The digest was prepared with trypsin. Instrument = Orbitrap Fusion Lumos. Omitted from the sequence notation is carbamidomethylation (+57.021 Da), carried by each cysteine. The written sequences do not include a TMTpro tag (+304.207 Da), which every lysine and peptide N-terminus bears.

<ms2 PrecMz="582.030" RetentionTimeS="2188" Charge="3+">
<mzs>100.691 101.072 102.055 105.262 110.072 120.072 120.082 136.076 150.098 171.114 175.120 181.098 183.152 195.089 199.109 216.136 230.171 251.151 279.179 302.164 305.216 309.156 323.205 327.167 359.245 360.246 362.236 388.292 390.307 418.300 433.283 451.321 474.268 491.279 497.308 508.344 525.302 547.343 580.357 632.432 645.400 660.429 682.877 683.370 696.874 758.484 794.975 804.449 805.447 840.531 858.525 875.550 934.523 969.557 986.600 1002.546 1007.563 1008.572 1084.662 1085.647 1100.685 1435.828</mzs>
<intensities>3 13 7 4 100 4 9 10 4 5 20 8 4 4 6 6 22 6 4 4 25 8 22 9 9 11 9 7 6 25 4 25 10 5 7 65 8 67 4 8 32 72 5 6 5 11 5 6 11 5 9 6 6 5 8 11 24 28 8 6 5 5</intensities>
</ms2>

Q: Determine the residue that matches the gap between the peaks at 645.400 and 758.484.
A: The match is leucine or isoleucine (L/I): gap 113.084, residue mass 113.084.

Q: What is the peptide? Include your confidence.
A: IELPTQLHGK 99%

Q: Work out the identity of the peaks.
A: y1+ at 451.321, y2+ at 508.344, y3+ at 645.400, y3++ at 323.205, y4+ at 758.484, y7+ at 1084.662, b1+ at 418.300, b2+ at 547.343, b3+ at 660.429, b5+ at 858.525, b6+ at 986.600, b6-NH3+ at 969.557, a1+ at 390.307, a3+ at 632.432, internal-PT-CO at 171.114, internal-PT-H2O at 181.098, internal-HG at 195.089, internal-PT at 199.109, internal-LH at 251.151, internal-PTQ-H2O at 309.156, internal-PTQ at 327.167, Q immonium at 101.072, E immonium at 102.055, H immonium at 110.072, intact tag at 305.216

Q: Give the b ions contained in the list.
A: b1, b2, b3, b5 and b6.

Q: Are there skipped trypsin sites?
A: Count: 0.

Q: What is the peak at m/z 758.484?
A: The annotation at m/z 758.484 is y4+, which stands for the last 4 residues (LHGK), charge 1+.

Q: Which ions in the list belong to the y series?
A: y1, y2, y3, y4 and y7.